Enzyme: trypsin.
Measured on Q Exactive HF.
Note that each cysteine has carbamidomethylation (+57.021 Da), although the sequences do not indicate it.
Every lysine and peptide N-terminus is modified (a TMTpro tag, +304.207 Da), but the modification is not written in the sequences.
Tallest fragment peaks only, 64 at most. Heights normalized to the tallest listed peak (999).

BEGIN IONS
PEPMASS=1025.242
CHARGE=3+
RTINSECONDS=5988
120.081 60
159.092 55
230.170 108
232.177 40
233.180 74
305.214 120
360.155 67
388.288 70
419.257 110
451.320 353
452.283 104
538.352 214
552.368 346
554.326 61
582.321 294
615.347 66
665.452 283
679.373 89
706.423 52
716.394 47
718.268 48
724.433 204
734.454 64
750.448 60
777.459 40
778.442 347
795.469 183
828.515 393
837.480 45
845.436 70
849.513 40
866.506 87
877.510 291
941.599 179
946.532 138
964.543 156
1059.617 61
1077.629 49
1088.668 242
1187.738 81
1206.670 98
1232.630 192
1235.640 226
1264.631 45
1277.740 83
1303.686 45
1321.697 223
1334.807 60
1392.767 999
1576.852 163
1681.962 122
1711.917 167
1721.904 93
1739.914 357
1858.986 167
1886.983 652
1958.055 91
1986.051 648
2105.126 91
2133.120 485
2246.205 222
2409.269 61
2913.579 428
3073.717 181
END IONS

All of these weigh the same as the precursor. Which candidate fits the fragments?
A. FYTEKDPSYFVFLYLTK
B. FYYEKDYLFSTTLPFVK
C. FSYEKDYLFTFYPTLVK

Selected: A, FYTEKDPSYFVFLYLTK. b and y ions with a match: 22 for A, 3 for B and 2 for C.

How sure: 99%
Peak assignments:
1392.767,b6
1886.983,b10
1986.051,b11
2133.120,b12
828.515,y4
1739.914,b9
451.320,y1
552.368,y2
665.452,y3
1088.668,y6
2246.205,b13
3073.717,p
941.599,y5
1711.917,a9
1858.986,a10
1576.852,b8
1681.962,y11
305.214,cleaved tag
452.283,b1
1721.904,b9-H2O
2105.126,a12
1958.055,a11
1277.740,b5
1187.738,y7
845.436,b4
615.347,b2
2409.269,b14
1334.807,y8
120.081,imm F
716.394,b3
1303.686,b16-NH3++